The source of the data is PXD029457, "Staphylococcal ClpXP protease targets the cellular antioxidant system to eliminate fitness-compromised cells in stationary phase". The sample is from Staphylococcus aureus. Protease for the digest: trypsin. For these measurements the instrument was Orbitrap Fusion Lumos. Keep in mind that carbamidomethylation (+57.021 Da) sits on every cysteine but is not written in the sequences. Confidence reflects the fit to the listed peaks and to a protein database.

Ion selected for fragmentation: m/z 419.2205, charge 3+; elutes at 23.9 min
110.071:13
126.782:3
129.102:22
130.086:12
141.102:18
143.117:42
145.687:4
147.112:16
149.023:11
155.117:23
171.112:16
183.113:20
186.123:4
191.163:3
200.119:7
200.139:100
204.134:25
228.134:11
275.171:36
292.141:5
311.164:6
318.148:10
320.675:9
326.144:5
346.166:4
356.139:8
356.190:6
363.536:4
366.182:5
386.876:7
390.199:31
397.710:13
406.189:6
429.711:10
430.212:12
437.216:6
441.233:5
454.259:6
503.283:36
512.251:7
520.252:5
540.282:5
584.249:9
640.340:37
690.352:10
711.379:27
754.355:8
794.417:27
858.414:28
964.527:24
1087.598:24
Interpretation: NIGIM(+15.99)AHIDAGK (prob. 99%)
Modifications: oxidation on M5; Precursor mass error: +0.5 ppm; Intensity explained: 72%; Bonds covered: 9 of 11; From protein: Elongation factor G (fusA, P68790); Position in protein: 12-23; Residues whose order the peaks leave open: N1-I2, G3-I4
Ions assigned:
| m/z | ion |
|---|---|
| 200.139 | a(2) |
| 143.117 | internal IG-CO |
| 640.340 | y(6) |
| 275.171 | y(3) |
| 503.283 | y(5) |
| 390.199 | y(4) |
| 858.414 | y(8) |
| 711.379 | y(7) |
| 794.417 | y(8)-CH4SO |
| 204.134 | y(2) |
| 964.527 | y(10)-CH4SO |
| 129.102 | y(1)-H2O |
| 147.112 | y(1) |
| 171.112 | internal IG |
| 397.710 | y(8)-CH4SO(2+) |
| 110.071 | Imm-H |
| 130.086 | y(1)-NH3 |
| 228.134 | b(2) |
| 318.148 | internal GIM(+15.99) |
| 429.711 | y(8)(2+) |
| 320.675 | y(6)(2+) |
| 356.139 | internal M(+15.99)AH |
| 437.216 | internal AHID |
| 356.190 | y(7)(2+) |
| 186.123 | y(2)-H2O |